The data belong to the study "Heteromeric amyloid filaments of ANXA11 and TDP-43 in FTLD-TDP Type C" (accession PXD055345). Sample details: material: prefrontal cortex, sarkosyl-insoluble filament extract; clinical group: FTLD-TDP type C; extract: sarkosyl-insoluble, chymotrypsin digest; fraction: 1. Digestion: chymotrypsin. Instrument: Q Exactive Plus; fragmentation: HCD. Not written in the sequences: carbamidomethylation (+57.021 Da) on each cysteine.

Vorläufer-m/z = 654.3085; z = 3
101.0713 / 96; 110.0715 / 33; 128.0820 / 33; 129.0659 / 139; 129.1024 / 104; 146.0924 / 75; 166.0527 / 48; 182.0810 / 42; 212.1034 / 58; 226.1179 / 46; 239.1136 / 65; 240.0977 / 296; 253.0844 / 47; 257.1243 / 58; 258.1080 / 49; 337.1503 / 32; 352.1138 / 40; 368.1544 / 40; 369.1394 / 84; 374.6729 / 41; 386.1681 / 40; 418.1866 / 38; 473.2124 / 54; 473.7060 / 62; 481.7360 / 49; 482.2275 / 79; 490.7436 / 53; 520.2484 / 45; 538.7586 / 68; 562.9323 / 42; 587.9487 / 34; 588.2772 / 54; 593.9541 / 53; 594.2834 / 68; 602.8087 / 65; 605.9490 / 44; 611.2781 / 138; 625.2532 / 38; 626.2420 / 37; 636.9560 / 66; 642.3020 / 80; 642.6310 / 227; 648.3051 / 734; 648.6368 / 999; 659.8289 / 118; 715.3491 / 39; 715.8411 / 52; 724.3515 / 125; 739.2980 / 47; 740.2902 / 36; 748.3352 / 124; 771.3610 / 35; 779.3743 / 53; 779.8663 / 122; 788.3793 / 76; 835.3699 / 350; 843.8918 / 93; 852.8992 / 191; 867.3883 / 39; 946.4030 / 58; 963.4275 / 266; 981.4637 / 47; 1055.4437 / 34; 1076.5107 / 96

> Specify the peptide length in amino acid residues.
Residues: 16.

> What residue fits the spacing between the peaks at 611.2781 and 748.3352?
The peaks are 137.0571 apart, matching histidine (H) with residue mass 137.0589.

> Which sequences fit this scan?
1. QQEQENKIQSHSRGEY, 0.99

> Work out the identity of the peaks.
182.0810  y1
611.2781  y5
748.3352  y6
374.6729  y6^2
835.3699  y7
418.1866  y7^2
963.4275  y8
1076.5107  y9
538.7586  y9^2
602.8087  y10^2
659.8289  y11^2
724.3515  y12^2
788.3793  y13^2
852.8992  y14^2
257.1243  b2
386.1681  b3
946.4030  y8-NH3
473.2124  y8-H2O^2
473.7060  y8-NH3^2
715.3491  y12-H2O^2
715.8411  y12-NH3^2
779.3743  y13-H2O^2
779.8663  y13-NH3^2
843.8918  y14-H2O^2
239.1136  b2-H2O
240.0977  b2-NH3
368.1544  b3-H2O
369.1394  b3-NH3
625.2532  b5-H2O
626.2420  b5-NH3
739.2980  b6-H2O
740.2902  b6-NH3
867.3883  b7-H2O
981.4637  b8-NH3
490.7436  b8-H2O^2
101.0713  a1
648.3051  precursor-H2O^3
648.6368  precursor-NH3^3
258.1080  int. QE
110.0715  imm. H

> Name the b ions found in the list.
b2 and b3.

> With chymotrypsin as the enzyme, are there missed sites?
No missed sites.

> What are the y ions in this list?
y1, y5, y6, y7, y8, y9, y10, y11, y12, y13 and y14.

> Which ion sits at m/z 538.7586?
m/z 538.7586: y9^2, the last 9 residues (IQSHSRGEY), charge 2+.